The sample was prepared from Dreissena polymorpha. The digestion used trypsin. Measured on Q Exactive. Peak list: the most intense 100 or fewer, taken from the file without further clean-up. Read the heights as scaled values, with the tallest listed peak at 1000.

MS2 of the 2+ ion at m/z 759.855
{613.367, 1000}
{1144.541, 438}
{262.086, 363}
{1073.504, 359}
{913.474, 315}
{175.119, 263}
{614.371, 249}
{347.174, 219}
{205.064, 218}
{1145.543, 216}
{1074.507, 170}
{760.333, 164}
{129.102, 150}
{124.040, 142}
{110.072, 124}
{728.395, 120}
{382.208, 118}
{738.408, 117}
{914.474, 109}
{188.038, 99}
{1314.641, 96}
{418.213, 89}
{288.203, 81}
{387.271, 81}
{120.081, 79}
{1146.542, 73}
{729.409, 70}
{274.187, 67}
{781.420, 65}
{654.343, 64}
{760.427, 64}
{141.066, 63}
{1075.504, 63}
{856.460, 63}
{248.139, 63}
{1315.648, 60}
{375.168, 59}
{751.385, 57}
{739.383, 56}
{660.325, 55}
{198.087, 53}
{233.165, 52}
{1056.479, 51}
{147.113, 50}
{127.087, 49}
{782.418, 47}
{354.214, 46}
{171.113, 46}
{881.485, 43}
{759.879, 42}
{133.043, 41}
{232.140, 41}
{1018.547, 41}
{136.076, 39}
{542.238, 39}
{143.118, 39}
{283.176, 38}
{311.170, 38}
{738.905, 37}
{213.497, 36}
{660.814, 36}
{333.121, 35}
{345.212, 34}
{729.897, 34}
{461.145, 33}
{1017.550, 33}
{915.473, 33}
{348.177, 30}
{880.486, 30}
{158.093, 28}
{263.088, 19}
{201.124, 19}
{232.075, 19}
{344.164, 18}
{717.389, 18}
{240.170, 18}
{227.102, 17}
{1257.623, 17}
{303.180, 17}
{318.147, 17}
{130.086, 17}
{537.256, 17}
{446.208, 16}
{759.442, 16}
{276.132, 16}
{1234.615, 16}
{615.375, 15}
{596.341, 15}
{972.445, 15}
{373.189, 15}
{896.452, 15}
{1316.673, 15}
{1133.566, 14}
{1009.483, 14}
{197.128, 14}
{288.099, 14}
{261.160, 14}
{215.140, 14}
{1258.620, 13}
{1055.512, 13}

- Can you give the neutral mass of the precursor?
  M = (m/z − 1.00728) × 2 = 1517.695 Da.

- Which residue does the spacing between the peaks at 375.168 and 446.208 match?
  The residue matching the gap of 71.040 is alanine (A), residue mass 71.037.

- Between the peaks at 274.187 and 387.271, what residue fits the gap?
  Spacing 113.084 -> leucine or isoleucine (L/I), residue mass 113.084.

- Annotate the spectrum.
  y1 at 175.119 | y2 at 274.187 | y3 at 387.271 | y5 at 613.367 | y6 at 728.395 | y7 at 856.460 | y8 at 913.474 | y9 at 1073.504 | y9^2 at 537.256 | y10 at 1144.541 | y11 at 1257.623 | y12 at 1314.641 | b2 at 205.064 | b3 at 262.086 | b4 at 375.168 | b5 at 446.208 | y1-NH3 at 158.093 | y5-NH3 at 596.341 | y8-NH3 at 896.452 | y9-NH3 at 1056.479 | b2-CH4SO at 141.066 | b3-CH4SO at 198.087 | b4-CH4SO at 311.170 | b5-CH4SO at 382.208 | b6-CH4SO at 542.238 | a4 at 347.174 | a5 at 418.213 | int. GL-CO at 143.118 | int. GL at 171.113 | int. PE at 227.102 | int. AC[Carbamidomethyl] at 232.075 | int. M[Oxidation]GL at 318.147 | int. C[Carbamidomethyl]GQD at 461.145 | immonium C(cam) at 133.043 | b3 isotope at 263.088 | a4 isotope at 348.177 | y5 isotope at 614.371 | y5 2nd isotope at 615.375 | y8 isotope at 914.474 | y8 2nd isotope at 915.473 | y9 isotope at 1074.507 | y9 2nd isotope at 1075.504 | y10 isotope at 1145.543 | y10 2nd isotope at 1146.542 | y11 isotope at 1258.620 | y12 isotope at 1315.648

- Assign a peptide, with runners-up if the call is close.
  GM[Oxidation]GLAC[Carbamidomethyl]GQDPELVR
How sure: almost certain, 99%